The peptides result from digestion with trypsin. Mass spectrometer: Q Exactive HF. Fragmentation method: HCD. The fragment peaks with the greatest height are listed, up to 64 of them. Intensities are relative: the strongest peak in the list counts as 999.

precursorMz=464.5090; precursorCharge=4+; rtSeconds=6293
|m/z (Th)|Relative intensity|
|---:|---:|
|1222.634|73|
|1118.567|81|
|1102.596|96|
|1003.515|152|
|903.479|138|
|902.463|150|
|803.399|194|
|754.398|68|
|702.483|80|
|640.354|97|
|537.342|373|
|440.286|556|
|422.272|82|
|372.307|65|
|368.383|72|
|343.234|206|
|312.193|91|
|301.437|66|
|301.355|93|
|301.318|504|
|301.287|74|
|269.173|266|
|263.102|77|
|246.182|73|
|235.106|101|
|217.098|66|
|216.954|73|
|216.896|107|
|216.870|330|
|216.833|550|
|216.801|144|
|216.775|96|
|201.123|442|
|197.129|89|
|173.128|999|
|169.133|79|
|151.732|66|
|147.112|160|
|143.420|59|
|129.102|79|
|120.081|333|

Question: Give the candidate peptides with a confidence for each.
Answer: TVFDEAIRAVLCPPPVK
Estimated confidence: 99%

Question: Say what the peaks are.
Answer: 120.081: immonium F, 129.102: y1-H2O, 147.112: y1, 169.133: int. PV-CO, 173.128: a2, 197.129: int. PV, 201.123: b2, 235.106: int. FD-CO, 246.182: y2, 263.102: int. FD, 269.173: y5^2+, 343.234: y3, 440.286: y4, 537.342: y5, 640.354: y6, 1003.515: b9, 1102.596: b10